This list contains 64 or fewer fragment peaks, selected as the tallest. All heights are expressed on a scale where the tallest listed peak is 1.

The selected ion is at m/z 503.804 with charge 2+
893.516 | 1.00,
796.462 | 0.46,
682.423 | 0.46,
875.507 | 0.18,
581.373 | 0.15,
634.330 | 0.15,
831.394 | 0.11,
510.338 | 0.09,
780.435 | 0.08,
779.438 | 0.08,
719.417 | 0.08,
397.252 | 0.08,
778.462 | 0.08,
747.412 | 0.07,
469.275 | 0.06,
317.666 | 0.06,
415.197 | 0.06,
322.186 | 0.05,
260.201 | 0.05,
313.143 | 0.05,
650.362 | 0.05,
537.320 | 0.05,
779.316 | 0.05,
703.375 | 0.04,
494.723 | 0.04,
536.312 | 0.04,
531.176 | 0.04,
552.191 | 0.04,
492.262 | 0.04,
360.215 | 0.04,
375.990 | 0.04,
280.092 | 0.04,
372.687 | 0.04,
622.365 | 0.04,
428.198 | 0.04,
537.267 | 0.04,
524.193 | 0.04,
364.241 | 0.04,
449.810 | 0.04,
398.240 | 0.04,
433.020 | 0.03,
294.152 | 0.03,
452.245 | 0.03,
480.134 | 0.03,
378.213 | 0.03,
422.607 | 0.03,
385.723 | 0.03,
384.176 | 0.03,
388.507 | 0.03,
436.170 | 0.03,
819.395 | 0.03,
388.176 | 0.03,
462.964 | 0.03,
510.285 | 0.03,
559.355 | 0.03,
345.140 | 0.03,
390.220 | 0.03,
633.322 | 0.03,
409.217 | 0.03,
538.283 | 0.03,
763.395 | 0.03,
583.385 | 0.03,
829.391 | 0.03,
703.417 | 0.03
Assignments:
322.186 → internal ALH
390.220 → y7-NH3++
397.252 → y3
510.338 → y4
581.373 → y5
634.330 → internal PNTALH
682.423 → y6
719.417 → a7
747.412 → b7
778.462 → y7-H2O
779.438 → y7-NH3
796.462 → y7
875.507 → y8-H2O
893.516 → y8
Top candidate: LPNTALHLK
Est. probability: 0.99
Formula: C46H79N13O12 | Calculated monoisotopic mass: 1005.5971 Da | Share of listed intensity explained: 60% | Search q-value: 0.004 | From protein: Major vault protein (MVP, Q3SYU9) | Protein's organism: Bos taurus | Measured neutral mass: 1005.593 Da | Peptide ends: one end was not made by the enzyme | Residues the ladder does not order: L8-K9

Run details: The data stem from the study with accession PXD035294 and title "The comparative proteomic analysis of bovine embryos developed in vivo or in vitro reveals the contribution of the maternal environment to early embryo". Origin (species): Bos taurus. The study compares the proteome of bovine embryos developed in vivo (recovered from superovulated, inseminated donors) with embryos produced in vitro, to assess the maternal contribution to early development. Pools of 4 grade-1 embryos at five stages (4-6 cell, 8-12 cell, morula, compact morula, blastocyst) were analysed by label-free quantitative nanoLC-MS/MS, with 3-4 pools per origin and stage. Conditions of this sample: material: pool of 4 embryos; time: 4-6 cell stage. The proteins were cleaved with trypsin. The mass spectrometer was timsTOF.